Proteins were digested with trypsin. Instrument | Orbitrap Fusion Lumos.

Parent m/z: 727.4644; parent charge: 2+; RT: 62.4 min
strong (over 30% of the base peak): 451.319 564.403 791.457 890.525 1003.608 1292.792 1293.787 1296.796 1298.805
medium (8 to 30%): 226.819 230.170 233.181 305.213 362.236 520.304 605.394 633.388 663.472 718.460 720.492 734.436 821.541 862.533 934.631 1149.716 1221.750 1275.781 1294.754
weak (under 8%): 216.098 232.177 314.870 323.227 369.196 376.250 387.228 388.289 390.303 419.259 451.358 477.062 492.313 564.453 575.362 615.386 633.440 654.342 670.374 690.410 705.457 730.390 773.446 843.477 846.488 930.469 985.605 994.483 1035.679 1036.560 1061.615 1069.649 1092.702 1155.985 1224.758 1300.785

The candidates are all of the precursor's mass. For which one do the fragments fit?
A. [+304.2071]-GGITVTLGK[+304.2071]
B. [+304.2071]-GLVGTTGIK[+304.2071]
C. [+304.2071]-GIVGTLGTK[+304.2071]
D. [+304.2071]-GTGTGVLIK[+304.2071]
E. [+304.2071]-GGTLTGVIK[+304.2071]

Choice E ([+304.2071]-GGTLTGVIK[+304.2071]).

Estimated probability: 99%
Peaks accounted for: 451.32: y1, 890.53: b7, 1003.61: b8, 564.40: y2, 791.46: b6, 720.49: y4, 633.39: b4, 821.54: y5, 734.44: b5, 520.30: b3, 718.46: parent-H2O^2, 862.53: a7, 305.21: whole tag, 362.24: b1, 605.39: a4, 934.63: y6, 663.47: y3, 1092.70: y8, 419.26: b2, 492.31: a3, 773.45: b6-H2O, 985.61: b8-H2O, 1035.68: y7